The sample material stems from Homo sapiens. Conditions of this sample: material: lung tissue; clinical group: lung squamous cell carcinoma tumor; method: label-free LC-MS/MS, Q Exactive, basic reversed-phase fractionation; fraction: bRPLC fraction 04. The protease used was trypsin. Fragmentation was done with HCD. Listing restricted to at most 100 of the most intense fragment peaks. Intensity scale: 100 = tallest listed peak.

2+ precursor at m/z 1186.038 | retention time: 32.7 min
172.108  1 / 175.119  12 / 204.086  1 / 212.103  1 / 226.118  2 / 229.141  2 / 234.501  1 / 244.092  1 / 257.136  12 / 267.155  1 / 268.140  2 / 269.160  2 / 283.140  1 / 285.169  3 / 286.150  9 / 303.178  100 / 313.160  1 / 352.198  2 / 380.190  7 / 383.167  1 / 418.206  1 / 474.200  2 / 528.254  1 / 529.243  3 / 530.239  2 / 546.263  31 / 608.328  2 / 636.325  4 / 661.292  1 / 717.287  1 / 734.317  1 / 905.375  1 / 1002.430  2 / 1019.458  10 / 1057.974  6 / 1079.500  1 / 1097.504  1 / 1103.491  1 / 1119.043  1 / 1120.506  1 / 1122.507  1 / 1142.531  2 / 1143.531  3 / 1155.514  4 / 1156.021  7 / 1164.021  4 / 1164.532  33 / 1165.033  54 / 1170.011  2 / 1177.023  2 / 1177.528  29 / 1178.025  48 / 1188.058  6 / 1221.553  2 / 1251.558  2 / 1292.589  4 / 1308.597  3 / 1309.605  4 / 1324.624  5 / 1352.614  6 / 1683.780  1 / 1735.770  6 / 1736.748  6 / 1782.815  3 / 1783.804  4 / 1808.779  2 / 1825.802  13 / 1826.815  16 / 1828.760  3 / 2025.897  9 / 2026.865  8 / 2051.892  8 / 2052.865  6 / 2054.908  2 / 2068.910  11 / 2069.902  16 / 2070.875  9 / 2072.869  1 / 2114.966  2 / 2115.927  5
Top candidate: (+43.01)-GRPGPQPWC(+57.02)ATTPNFDQDQR - high
Elemental formula: C100H147N33O33S
Calculated monoisotopic mass: 2370.0560 Da
Share of listed intensity explained: 65%
Bond coverage: 11 of 19
Protein: Coagulation factor XII (F12, P00748)
Protein positions: 65-84
Protein's organism: Homo sapiens
Order taken from the database: G1-R2, P3-Q6, P7-C9, P13-F15
Ion assignments:
- 175.119: y1+
- 212.103: int PN
- 226.118: int PQ
- 229.141: a2+
- 244.092: int DQ
- 257.136: b2+
- 283.140: int GPQ
- 285.169: y2-H2O+
- 286.150: y2-NH3+
- 303.178: y2+
- 418.206: y3+
- 474.200: int PNFD
- 528.254: y4-H2O+
- 529.243: y4-NH3+
- 546.263: y4+
- 608.328: a6+
- 636.325: b6+
- 661.292: y5+
- 717.287: int PNFDQD
- 905.375: y7-NH3+
- 1002.430: y8-NH3+
- 1019.458: y8+
- 1057.974: y18++
- 1079.500: b9+
- 1103.491: y9-NH3+
- 1120.506: y9+
- 1177.023: prec-H2O++
- 1177.528: prec-NH3++
- 1178.025: prec-NH3++ isotope
- 1221.553: y10+
- 1251.558: b11+
- 1292.589: y11+
- 1324.624: a12+
- 1352.614: b12+
- 1735.770: y14+
- 1808.779: b16-NH3+
- 1825.802: b16+
- 1826.815: b16+ isotope
- 2051.892: b18-NH3+
- 2068.910: b18+
- 2069.902: b18+ isotope
- 2114.966: y18+